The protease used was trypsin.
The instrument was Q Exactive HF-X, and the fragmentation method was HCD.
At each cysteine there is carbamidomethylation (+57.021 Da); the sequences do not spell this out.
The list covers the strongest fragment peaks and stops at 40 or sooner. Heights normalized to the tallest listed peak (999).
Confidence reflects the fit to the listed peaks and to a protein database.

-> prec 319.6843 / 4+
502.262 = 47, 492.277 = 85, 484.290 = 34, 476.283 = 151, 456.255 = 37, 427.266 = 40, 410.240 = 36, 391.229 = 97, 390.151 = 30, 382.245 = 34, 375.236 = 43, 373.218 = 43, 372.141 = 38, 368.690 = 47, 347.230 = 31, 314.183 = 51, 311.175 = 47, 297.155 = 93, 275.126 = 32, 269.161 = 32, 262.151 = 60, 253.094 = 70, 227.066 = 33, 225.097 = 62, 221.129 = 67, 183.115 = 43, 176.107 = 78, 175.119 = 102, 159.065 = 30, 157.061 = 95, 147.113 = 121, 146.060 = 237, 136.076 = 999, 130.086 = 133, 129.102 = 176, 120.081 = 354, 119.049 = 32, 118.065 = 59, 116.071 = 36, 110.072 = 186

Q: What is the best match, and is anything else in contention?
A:
* KANLLDHHSIK (prob. 99%)

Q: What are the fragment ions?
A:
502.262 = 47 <unknown>, 492.277 = 85 <unknown>, 484.290 = 34 <y4+>, 476.283 = 151 <unknown>, 456.255 = 37 <unknown>, 427.266 = 40 <b4+>, 410.240 = 36 <b4-NH3+>, 391.229 = 97 <unknown>, 390.151 = 30 <DHH internal>, 382.245 = 34 <unknown>, 375.236 = 43 <unknown>, 373.218 = 43 <unknown>, 372.141 = 38 <unknown>, 368.690 = 47 <y6++>, 347.230 = 31 <y3+>, 314.183 = 51 <b3+>, 311.175 = 47 <y5++>, 297.155 = 93 <b3-NH3+>, 275.126 = 32 <unknown>, 269.161 = 32 <unknown>, 262.151 = 60 <unknown>, 253.094 = 70 <unknown>, 227.066 = 33 <unknown>, 225.097 = 62 <unknown>, 221.129 = 67 <unknown>, 183.115 = 43 <b2-NH3+>, 176.107 = 78 <unknown>, 175.119 = 102 <unknown>, 159.065 = 30 <unknown>, 157.061 = 95 <unknown>, 147.113 = 121 <y1+>, 146.060 = 237 <unknown>, 136.076 = 999 <unknown>, 130.086 = 133 <y1-NH3+>, 129.102 = 176 <y1-H2O+>, 120.081 = 354 <unknown>, 119.049 = 32 <unknown>, 118.065 = 59 <unknown>, 116.071 = 36 <unknown>, 110.072 = 186 <imm(H)>

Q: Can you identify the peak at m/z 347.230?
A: Peak at m/z 347.230, assigned y3+: the last 3 residues (SIK), charge 1+.

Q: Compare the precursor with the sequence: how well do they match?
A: The calculated m/z comes out at 319.6847, for an error of -1.1 ppm.

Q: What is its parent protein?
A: Signal peptidase complex subunit 2 (At2g39960, P58684), residues 15 to 25 (shared; other genes: 2).